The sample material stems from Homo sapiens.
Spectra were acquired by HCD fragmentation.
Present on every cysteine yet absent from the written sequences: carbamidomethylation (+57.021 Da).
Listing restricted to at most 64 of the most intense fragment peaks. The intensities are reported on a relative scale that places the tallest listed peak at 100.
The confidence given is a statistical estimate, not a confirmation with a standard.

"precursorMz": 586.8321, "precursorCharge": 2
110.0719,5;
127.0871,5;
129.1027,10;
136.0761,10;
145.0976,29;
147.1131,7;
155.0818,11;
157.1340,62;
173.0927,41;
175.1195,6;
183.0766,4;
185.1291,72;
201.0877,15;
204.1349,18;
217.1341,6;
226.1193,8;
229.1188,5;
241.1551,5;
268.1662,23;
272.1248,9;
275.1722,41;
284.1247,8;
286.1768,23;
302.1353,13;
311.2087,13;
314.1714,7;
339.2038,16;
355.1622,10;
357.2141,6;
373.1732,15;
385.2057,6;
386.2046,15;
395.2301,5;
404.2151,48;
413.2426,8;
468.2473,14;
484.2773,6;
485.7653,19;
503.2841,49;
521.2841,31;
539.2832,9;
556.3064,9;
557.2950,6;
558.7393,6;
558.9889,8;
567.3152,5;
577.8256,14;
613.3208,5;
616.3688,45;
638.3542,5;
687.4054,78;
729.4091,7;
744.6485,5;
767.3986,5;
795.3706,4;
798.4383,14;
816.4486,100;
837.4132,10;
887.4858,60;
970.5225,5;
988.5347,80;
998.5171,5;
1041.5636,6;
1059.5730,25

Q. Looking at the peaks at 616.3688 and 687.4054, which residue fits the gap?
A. Gap of 71.0366 observed, consistent with residue mass 71.0371 for alanine (A).

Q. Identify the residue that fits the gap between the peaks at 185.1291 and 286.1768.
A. The residue matching the gap of 101.0477 is threonine (T), residue mass 101.0477.

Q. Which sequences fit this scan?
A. {"LATAEALVEAGK": "99%"}

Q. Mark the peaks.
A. y1 (147.1131), y2 (204.1349), y3 (275.1722), y4 (404.2151), y5 (503.2841), y6 (616.3688), y7 (687.4054), y8 (816.4486), y9 (887.4858), y10 (988.5347), y11 (1059.5730), b2 (185.1291), b3 (286.1768), b4 (357.2141), b6 (557.2950), y1-H2O (129.1027), y4-H2O (386.2046), y8-H2O (798.4383), y10-H2O (970.5225), y10-H2O 2+ (485.7653), y11-H2O (1041.5636), y11-H2O 2+ (521.2841), b3-H2O (268.1662), b4-H2O (339.2038), b5-H2O (468.2473), b6-H2O (539.2832), a2 (157.1340), p-H2O 2+ (577.8256), internal-AT-CO (145.0976), internal-AT-H2O (155.0818), internal-AT (173.0927), internal-AE-H2O (183.0766), internal-AE (201.0877), internal-VE (229.1188), internal-AEA (272.1248), internal-TAE-H2O (284.1247), internal-TAE (302.1353), internal-EAL (314.1714), internal-ATAE (373.1732), internal-EALV (413.2426)

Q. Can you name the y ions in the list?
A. y1, y2, y3, y4, y5, y6, y7, y8, y9, y10 and y11.

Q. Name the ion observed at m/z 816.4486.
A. The peak at m/z 816.4486 is the ion y8, which here means the last 8 residues (EALVEAGK), charge 1+.

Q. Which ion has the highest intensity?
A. The peak at m/z 816.4486 is assigned to y8, which represents the last 8 residues (EALVEAGK), charge 1+.